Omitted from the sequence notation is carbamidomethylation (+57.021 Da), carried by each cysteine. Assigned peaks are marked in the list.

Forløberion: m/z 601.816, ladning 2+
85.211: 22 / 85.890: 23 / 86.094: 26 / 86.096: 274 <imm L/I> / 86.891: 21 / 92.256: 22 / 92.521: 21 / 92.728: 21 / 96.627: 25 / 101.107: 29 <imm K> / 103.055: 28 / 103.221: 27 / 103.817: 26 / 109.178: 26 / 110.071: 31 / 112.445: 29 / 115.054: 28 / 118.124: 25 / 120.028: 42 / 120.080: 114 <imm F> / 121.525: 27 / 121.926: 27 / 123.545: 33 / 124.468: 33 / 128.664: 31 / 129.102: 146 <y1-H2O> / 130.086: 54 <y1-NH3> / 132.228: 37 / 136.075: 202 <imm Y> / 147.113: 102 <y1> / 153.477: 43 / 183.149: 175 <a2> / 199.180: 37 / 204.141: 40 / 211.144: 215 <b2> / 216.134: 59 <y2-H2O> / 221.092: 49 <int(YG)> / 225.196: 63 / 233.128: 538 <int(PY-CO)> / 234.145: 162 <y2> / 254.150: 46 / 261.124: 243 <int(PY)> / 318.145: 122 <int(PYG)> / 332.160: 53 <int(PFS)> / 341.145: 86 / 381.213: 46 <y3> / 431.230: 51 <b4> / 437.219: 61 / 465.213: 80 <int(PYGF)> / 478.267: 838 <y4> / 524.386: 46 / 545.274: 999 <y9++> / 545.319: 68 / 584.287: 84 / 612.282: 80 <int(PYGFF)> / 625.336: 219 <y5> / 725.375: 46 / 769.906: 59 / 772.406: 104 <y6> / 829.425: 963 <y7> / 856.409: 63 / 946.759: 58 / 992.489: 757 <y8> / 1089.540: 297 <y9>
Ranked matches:
#1 IPYGFFPFSK, almost certain
Calculated monoisotopic mass: 1201.6172 Da | Matched intensity: 83% | Bond coverage: 9 of 9 | Specificity: one end was not made by the enzyme | Residues the ladder does not order: none

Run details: Species: Prevotella intermedia ATCC 25611 = DSM 20706. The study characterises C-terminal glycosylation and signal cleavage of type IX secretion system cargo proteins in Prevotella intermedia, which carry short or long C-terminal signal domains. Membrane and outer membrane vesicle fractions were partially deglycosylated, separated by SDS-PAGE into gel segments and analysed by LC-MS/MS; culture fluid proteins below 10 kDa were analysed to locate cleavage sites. The sample: strain: ATCC 25611; medium: brain-heart infusion and tryptic soy broth with hemin, vitamin K and cysteine; time: 24 h growth. Proteolytic enzyme: trypsin. The data come from Orbitrap Fusion Lumos.